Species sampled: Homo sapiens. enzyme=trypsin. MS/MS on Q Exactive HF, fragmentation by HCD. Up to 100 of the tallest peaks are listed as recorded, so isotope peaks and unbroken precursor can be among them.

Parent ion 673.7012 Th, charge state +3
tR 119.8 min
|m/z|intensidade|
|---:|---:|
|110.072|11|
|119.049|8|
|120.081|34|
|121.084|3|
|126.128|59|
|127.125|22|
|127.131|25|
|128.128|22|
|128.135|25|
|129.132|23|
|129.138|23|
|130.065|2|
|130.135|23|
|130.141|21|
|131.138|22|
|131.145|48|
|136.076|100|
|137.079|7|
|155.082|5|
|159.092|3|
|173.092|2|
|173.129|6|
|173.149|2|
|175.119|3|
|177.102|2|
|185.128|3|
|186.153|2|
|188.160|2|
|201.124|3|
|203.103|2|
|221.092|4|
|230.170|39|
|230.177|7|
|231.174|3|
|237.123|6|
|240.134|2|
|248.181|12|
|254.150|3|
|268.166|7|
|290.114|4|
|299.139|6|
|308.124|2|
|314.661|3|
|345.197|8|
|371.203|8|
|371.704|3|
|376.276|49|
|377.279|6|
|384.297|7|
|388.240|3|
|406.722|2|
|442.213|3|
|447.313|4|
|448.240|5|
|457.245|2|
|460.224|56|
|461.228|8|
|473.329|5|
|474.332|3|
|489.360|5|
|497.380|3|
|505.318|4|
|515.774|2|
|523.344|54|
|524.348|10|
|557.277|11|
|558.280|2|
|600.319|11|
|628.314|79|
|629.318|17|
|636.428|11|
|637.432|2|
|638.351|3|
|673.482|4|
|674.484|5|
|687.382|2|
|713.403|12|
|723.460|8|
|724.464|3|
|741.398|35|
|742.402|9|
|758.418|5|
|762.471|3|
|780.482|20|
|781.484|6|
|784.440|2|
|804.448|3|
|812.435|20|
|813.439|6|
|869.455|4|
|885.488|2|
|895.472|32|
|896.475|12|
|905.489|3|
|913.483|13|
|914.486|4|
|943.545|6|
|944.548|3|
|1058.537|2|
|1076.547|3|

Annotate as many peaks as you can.
136.076: immonium Y | 628.314: b4 | 126.128: reporter ion | 460.224: b2 | 523.344: y2 | 376.276: y1 | 131.145: reporter ion | 230.170: cleaved tag | 741.398: b5 | 120.081: immonium F | 895.472: b7-H2O | 127.131: reporter ion | 128.135: reporter ion | 129.132: reporter ion | 130.135: reporter ion | 129.138: reporter ion | 127.125: reporter ion | 128.128: reporter ion | 131.138: reporter ion | 130.141: reporter ion | 812.435: b6 | 780.482: y5 | 629.318: b4 isotope | 913.483: b7 | 713.403: a5 | 896.475: b7-H2O isotope | 636.428: y3 | 600.319: a4 | 557.277: b3 | 524.348: y2 isotope | 742.402: b5 isotope | 461.228: b2 isotope | 345.197: b1 | 723.460: y4 | 137.079: immonium Y isotope | 943.545: y6 | 813.439: b6 isotope | 377.279: y1 isotope | 781.484: y5 isotope | 173.129: int SL-CO | 155.082: int AT-H2O | 290.114: int YGS-H2O | 914.486: b7 isotope | 221.092: int YG | 185.128: int AL | 762.471: y5-H2O | 944.548: y6 isotope | 231.174: cleaved tag isotope | 1076.547: b8 | 442.213: b2-H2O | 201.124: int SL | 121.084: immonium F isotope | 724.464: y4 isotope | 308.124: int YGS | 173.092: int AT | 558.280: b3 isotope | 637.432: y3 isotope | 885.488: a7 | 1058.537: b8-H2O | 687.382: y10-H2O 2+ | 784.440: a6

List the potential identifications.
[TMT6plex]-DDPALATYYGSLFK[TMT6plex]
Probability: 0.99

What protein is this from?
Ribosomal oxygenase 2 (RIOX2, Q8IUF8), residues 69 to 82.

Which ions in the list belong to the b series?
b1, b2, b3, b4, b5, b6, b7 and b8.